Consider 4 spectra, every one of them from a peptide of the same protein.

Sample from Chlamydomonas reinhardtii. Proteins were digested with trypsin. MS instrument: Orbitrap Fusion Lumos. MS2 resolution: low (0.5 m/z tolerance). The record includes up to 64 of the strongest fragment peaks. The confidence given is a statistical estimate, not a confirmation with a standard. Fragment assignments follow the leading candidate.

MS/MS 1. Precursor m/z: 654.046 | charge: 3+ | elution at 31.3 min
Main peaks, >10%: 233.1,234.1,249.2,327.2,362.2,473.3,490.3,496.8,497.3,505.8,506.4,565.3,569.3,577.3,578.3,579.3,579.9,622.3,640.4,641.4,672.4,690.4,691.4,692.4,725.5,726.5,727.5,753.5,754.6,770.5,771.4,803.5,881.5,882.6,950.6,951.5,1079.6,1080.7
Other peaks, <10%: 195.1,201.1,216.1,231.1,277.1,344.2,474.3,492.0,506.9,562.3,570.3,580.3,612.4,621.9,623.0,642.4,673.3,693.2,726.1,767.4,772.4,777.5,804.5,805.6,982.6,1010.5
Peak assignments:
- y2, 234.1
- y4, 362.2
- y5, 490.3
- y6, 577.3
- y7, 690.4
- y8, 803.5
- y9, 950.6
- y10, 1079.6
- b3, 327.2
- b5, 569.3
- b6, 640.4
- b7, 753.5
- b8, 881.5
- b9, 1010.5
- b9^2, 505.8
- b10^2, 579.3
- y2-18, 216.1
- y4-18, 344.2
- y5-17, 473.3
- y7-18, 672.4
- b6-18, 622.3
- b9-18^2, 496.8
- a6, 612.4
- a7, 725.5
- b5 13C, 570.3
- y6 13C, 578.3
- b6 13C, 641.4
- y7 13C, 691.4
- b7 13C, 754.6
- y8 13C, 804.5
- y9 13C, 951.5
Leading candidate: GLRIEALKEFILSQGASK
Match confidence: very strong, 99%
Close rivals: none

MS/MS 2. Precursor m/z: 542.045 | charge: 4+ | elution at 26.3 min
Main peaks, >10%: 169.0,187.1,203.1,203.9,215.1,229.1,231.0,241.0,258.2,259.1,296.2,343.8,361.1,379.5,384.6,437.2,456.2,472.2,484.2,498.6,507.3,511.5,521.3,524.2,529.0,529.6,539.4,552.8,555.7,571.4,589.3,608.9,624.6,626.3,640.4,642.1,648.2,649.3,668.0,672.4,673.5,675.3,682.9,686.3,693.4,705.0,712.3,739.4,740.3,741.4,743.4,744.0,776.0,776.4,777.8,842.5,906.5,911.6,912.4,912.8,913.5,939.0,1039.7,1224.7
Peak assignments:
- y7, 589.3
- y11, 911.6
- y12, 1039.7
- y14, 1224.7
- y15^2, 648.2
- y18^2, 776.0
- y22^3, 675.3
- b5-18, 484.2
- y8^2 or b7^2, 343.8
- y8 or b7, 686.3
- y16^2 or b15^2, 705.0
- y9-18 or b8-18, 739.4
- y11 13C, 912.4
Leading candidate: AATEELAALAGKKPGAPAAGGADK
Match confidence: very strong, 99%
Close rivals: none

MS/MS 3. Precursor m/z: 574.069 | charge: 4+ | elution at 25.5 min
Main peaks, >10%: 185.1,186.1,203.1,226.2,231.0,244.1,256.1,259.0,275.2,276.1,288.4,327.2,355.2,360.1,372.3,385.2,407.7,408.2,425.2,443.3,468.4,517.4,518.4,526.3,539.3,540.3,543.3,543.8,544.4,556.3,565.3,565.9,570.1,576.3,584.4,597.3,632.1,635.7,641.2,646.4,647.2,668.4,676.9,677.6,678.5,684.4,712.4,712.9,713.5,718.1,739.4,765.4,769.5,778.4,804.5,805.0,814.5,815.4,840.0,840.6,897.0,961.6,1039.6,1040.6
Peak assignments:
- y2, 275.2
- y6^2, 288.4
- y7, 646.4
- y9, 814.5
- y9^2, 408.2
- y12, 1039.6
- y13^2, 584.4
- y16^2, 712.4
- y18^2, 804.5
- y19^2, 840.0
- y23^3, 718.1
- b3, 244.1
- b3-18, 226.2
- b4-18, 355.2
- b8-18, 739.4
- y4-18 or y10^2, 443.3
- y9 13C, 815.4
- y12 13C, 1040.6
Leading candidate: AATEELAALAGKKPGAPAAGGADKK
Match confidence: very strong, 99%
Close rivals: none

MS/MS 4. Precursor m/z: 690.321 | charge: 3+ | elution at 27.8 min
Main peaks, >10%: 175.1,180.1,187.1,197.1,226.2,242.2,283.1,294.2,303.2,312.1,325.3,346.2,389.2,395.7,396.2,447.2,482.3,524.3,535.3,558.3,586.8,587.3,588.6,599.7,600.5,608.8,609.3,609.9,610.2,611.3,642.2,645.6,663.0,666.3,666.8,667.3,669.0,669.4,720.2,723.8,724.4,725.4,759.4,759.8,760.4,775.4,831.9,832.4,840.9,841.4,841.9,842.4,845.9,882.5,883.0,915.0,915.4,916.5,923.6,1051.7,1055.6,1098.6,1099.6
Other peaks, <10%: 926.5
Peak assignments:
- y1, 175.1
- y2, 303.2
- y6^2, 395.7
- y9^2, 558.3
- y10^2, 608.8
- y11^2, 666.3
- y12^2, 723.8
- y13^2, 759.4
- y14^2, 840.9
- b3, 242.2
- b4, 389.2
- b10, 1051.7
- b7-18, 720.2
Leading candidate: AGLM(+15.99)YADDTPVEAMREQR
Match confidence: very strong, 99%
Close rivals: none

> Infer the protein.
glutamate--tRNA ligase (CHLRE_11g467547v5, A8JF35).

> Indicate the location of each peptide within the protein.
AATEELAALAGKKPGAPAAGGADK (162-185), AATEELAALAGKKPGAPAAGGADKK (162-186), AGLMYADDTPVEAMREQR (322-339), GLRIEALKEFILSQGASK (507-524).

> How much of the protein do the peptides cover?
61 of 763 residues (8%).